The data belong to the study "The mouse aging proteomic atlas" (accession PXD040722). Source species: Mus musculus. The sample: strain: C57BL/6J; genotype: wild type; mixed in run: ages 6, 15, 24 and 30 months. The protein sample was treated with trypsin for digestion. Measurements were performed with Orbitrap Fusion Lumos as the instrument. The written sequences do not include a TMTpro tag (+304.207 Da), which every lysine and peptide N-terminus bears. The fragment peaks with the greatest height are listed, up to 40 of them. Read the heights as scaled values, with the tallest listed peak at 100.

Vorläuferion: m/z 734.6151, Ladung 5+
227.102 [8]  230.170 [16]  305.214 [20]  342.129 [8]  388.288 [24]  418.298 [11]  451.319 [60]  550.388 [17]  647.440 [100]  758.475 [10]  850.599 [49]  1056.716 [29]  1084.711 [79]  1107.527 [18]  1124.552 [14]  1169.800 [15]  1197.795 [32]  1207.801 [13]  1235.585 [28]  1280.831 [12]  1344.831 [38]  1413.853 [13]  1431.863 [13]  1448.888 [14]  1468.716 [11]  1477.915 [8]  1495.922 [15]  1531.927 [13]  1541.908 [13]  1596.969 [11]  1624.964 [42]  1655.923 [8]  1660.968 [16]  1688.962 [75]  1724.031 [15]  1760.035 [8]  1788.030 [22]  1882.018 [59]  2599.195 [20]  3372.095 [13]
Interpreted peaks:
451.319 y1 +K
550.388 y2 +V
647.440 y3 +P
1207.801 y5 +KQ
1655.923 y8 +DW(diox)D
1882.018 y10 +PE
418.298 b1 +I
850.599 b2 +K
1084.711 b4 +PH
1197.795 b5 +L
1344.831 b6 +M(ox)
1431.863 b7 +S
1688.962 b9 +QE
1788.030 b10 +V
758.475 y4-NH3
1280.831 b6-CH4SO
1413.853 b7-H2O
1495.922 b8-CH4SO
1541.908 b8-H2O
1624.964 b9-CH4SO
1724.031 b10-CH4SO
1056.716 a4
1169.800 a5
1660.968 a9
1760.035 a10
227.102 PE internal
342.129 PED internal
1107.527 PEDW(diox)DK internal
305.214 cleaved tag
Top candidate: IKPHLM(ox)SQEVPEDW(diox)DKQPVK (probable, 85%)
Elemental formula: C140[13C]28H270N32[15N]8O47S
Error: +0.0 ppm
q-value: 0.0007
Stretches of unproven order: P3-H4, Q8-E9, P11-E12, D13-D15, K16-Q17